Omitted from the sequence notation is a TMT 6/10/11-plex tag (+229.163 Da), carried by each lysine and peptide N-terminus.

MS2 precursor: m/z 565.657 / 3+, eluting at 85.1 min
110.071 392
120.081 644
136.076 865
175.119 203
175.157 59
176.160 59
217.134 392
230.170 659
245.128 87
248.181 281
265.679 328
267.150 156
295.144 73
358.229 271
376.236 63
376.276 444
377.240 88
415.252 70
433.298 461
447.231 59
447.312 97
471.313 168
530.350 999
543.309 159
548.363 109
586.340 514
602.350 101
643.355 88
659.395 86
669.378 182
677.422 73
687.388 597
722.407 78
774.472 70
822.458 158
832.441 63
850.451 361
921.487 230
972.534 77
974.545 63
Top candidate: QLDTYAPFPGK (prob. 99%)
Monoisotopic mass: 1693.9445 Da
Share of listed intensity explained: 75%
Taxon: Homo sapiens
Observed mass: 1693.949 Da
Ion assignments:
  530.350 y3
  136.076 Y immonium
  230.170 intact tag
  120.081 F immonium
  687.388 b4
  586.340 b3
  433.298 y2
  376.276 y1
  217.134 int PF-CO
  850.451 b5
  265.679 y3++
  358.229 b1
  921.487 b6
  471.313 b2
  822.458 a5
  245.128 int PF
  659.395 a4
  677.422 y4
  774.472 y5
  832.441 b5-H2O

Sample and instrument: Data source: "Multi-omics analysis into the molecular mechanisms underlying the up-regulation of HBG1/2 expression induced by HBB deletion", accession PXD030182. Sample: Homo sapiens. FASP trypsin digestion, 6-plex TMT labelling, HPLC peptide fractionation, TiO2 phosphopeptide enrichment; nano-LC (EASY-nLC 1000) C18 gradient with formic acid/acetonitrile, Orbitrap Exploris 480, DDA top-15 HCD. Sample conditions: strain: HUDEP2; material: cells; mixed conditions: wild type and HBB knockout. Protein cleavage by trypsin. The data were collected using HCD fragmentation.